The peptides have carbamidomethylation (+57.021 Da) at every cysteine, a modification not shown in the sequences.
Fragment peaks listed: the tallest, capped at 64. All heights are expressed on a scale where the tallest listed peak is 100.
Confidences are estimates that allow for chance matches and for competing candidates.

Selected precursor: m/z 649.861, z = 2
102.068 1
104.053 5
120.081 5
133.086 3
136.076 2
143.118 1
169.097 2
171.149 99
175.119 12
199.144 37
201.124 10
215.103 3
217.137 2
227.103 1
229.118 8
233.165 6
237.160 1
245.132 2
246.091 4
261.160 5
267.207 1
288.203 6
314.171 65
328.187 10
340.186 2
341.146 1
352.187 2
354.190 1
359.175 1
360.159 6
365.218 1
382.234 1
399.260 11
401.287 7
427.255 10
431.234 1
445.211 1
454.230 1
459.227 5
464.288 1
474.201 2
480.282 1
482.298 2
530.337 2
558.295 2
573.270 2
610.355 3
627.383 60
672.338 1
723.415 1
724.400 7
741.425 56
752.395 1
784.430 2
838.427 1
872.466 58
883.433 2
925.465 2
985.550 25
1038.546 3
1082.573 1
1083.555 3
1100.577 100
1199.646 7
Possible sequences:
#1 VVDLMNPEILR (prob. 0.99)
Calculated monoisotopic mass: 1297.7064 Da
Explained intensity: 92%
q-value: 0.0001
Source protein: Adenylosuccinate synthetase (purA, P73290)
Organism: Synechocystis sp.
Ions assigned:
ion	m/z
imm. M	104.05
a(2)	171.15
y(1)	175.12
b(2)	199.14
int DL-CO	201.12
int VD	215.10
int LM-CO	217.14
int PE	227.10
int DL	229.12
int LM	245.13
int MN	246.09
y(2)	288.20
b(3)	314.17
int VDL	328.19
int PEI	340.19
int NPE	341.15
int LMN	359.18
int DLM	360.16
a(4)	399.26
y(3)	401.29
b(4)	427.26
int NPEI	454.23
int VDLM	459.23
int DLMN	474.20
b(5)	558.30
y(5)-NH3	610.36
y(5)	627.38
b(6)	672.34
y(6)-H2O	723.42
y(6)-NH3	724.40
y(6)	741.43
y(7)	872.47
y(8)	985.55
y(9)-H2O	1082.57
y(9)-NH3	1083.56
y(9)	1100.58
y(10)	1199.65

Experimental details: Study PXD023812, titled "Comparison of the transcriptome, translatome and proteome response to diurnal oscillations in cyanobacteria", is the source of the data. The sample material stems from Synechocystis sp. PCC 6803 substr. GT-I. The sample: strain: PCC 6803 substrain GT-I; material: cells; medium: BG-11; setting: turbidostat photobioreactor, artificial day-night light regime, 7% CO2. The proteins underwent trypsin digestion. Fragmentation was carried out by HCD, with Q Exactive HF as the instrument.